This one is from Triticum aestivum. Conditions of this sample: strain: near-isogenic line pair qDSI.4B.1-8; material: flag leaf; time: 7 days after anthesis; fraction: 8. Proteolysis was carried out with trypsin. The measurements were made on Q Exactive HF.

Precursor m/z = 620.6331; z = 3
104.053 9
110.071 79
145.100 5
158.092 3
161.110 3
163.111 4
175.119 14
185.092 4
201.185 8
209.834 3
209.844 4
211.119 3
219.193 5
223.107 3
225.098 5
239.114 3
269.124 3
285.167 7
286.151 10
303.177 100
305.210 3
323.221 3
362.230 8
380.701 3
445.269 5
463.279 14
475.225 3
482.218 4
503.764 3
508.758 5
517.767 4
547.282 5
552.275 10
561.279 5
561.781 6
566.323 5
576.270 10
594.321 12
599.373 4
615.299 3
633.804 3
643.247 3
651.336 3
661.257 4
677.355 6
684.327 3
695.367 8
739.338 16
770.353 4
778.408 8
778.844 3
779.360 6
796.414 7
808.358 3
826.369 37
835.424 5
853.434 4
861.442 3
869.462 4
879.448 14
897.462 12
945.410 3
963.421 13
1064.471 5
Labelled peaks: 175.119 (y1 +R), 303.177 (y2 +Q), 475.225 (y4 +GD), 576.270 (y5 +T), 739.338 (y6 +Y), 826.369 (y7 +S), 963.421 (y8 +H), 482.218 (y8^2), 1064.471 (y9 +T), 362.230 (b1 +[iTRAQ8plex]-G), 463.279 (b2 +T), 594.321 (b3 +M), 695.367 (b4 +T), 796.414 (b5 +T), 897.462 (b6 +T), 517.767 (b7^2 +H), 561.279 (b8^2 +S), 779.360 (b12^2), 158.092 (y1-NH3), 285.167 (y2-H2O), 286.151 (y2-NH3), 808.358 (y7-H2O), 945.410 (y8-H2O), 445.269 (b2-H2O), 677.355 (b4-H2O), 778.408 (b5-H2O), 879.448 (b6-H2O), 508.758 (b7-H2O^2), 552.275 (b8-H2O^2), 633.804 (b9-H2O^2), 684.327 (b10-H2O^2), 770.353 (b12-H2O^2), 566.323 (a3), 869.462 (a6), 211.119 (internal TH-CO), 225.098 (internal HS), 239.114 (internal TH), 104.053 (imm(M)), 110.071 (imm(H)), 305.210 (cleaved tag), 561.781 (b8^2 13C)
Proposed peptide: [iTRAQ8plex]-GTMTTTHSYTGDQR (99%)
Mods: an iTRAQ 8-plex tag on the N-terminus | Calculated mass: 1858.8786 Da | Mass error: -0.6 ppm | Explained intensity: 85% | Order taken from the database: G11-D12